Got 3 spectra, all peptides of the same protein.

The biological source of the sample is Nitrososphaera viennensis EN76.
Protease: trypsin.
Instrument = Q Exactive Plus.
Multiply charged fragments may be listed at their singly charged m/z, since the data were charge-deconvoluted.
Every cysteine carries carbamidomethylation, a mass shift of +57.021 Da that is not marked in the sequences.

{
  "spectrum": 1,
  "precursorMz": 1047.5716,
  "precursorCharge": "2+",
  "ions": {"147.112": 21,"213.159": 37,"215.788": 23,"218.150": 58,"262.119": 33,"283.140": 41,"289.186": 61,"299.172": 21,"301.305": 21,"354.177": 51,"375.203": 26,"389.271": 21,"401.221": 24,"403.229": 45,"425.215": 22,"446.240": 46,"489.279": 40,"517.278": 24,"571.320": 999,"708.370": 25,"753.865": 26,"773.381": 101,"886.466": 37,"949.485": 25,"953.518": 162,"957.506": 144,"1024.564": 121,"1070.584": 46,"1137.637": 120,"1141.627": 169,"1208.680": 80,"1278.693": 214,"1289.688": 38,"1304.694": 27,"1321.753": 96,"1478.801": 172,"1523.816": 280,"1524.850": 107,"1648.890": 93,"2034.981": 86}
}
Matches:
1. FGGLAAVSLHALALSDPANAAK [99%]
Ions assigned: y1 = 147.112, y2 = 218.150, y3 = 289.186, y4 = 403.229, y6 = 571.320, y8 = 773.381, y9 = 886.466, y10 = 957.506, y11 = 1070.584, y12 = 1141.627, y13 = 1278.693, y15 = 1478.801, y17 = 1648.890, b3 = 262.119, b4 = 375.203, b5 = 446.240, b6 = 517.278, b10 = 953.518, b11 = 1024.564, b12 = 1137.637, b13 = 1208.680, b14 = 1321.753, b16 = 1523.816, a6 = 489.279, int. PAN = 283.140, int. GGLA = 299.172, int. PANA = 354.177, int. PANAA = 425.215

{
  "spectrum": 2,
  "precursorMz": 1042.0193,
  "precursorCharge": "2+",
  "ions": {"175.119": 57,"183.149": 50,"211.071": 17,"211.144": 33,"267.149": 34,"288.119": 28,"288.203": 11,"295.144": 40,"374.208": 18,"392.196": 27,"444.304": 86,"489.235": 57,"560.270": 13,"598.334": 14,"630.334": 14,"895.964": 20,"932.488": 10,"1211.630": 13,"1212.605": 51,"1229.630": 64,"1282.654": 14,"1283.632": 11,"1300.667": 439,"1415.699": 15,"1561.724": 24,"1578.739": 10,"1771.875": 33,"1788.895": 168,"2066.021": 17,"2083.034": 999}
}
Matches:
1. FFPIYDAPAEEMLDRIR [99%]
Ions assigned: y1 = 175.119, y2 = 288.203, y3 = 444.304, y10 = 1229.630, y11 = 1300.667, y12 = 1415.699, y15 = 1788.895, b2 = 295.144, b3 = 392.196, y10-H2O = 1211.630, y10-NH3 = 1212.605, y11-H2O = 1282.654, y11-NH3 = 1283.632, y13-NH3 = 1561.724, y15-NH3 = 1771.875, a2 = 267.149, prec = 2083.034, int. PI-CO = 183.149, int. PI = 211.144, int. PIY = 374.208, int. PIYD = 489.235, int. PIYDA = 560.270

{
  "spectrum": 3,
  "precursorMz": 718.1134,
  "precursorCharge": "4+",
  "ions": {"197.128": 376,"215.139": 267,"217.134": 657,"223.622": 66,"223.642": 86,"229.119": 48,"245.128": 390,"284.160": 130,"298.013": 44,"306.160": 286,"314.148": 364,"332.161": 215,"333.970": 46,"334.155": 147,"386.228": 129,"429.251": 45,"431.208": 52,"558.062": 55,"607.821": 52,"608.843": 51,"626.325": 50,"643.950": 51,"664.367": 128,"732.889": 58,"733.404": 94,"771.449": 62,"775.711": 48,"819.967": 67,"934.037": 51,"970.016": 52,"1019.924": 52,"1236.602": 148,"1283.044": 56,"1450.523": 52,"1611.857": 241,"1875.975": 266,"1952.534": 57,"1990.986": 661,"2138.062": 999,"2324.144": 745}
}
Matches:
1. ITSPFWFDTYFHIEGKEPELTRR [99%]
Ions assigned: y6 = 771.449, y6 2+ = 386.228, y10 2+ = 607.821, y11 2+ = 664.367, y12 2+ = 732.889, y13 = 1611.857, y15 = 1875.975, y16 = 1990.986, y17 = 2138.062, y18 = 2324.144, b2 = 215.139, b19 3+ = 775.711, b2-H2O = 197.128, b3-H2O = 284.160, int. PF-CO = 217.134, int. PF = 245.128, int. FW-CO = 306.160, int. SPF-H2O = 314.148, int. SPF = 332.161, int. FW = 334.155, int. PFW = 431.208

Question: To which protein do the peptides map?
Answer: Uncharacterized protein (NVIE_012550, A0A060HIZ1).

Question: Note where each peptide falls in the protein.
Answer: ITSPFWFDTYFHIEGKEPELTRR (51-73), FFPIYDAPAEEMLDRIR (203-219), FGGLAAVSLHALALSDPANAAK (277-298).

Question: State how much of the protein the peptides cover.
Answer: 62 of 468 residues; coverage 13%.